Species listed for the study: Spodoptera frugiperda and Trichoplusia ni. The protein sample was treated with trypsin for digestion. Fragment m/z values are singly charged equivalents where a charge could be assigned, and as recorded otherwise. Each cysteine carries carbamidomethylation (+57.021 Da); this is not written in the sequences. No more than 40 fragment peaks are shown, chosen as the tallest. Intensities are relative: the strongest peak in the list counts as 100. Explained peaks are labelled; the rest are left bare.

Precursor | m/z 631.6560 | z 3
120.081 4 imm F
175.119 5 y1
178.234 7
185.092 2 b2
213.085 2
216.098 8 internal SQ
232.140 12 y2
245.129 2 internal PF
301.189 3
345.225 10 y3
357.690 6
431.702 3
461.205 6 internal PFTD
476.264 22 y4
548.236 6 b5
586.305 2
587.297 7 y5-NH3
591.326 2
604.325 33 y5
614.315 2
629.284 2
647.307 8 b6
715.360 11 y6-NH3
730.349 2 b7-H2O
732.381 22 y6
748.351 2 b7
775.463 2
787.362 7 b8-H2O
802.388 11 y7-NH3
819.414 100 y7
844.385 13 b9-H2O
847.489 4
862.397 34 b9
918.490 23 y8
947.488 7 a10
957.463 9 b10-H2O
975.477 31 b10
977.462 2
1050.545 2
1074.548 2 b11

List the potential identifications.
SPFTDVTGGLVSQQMLGR [0.99]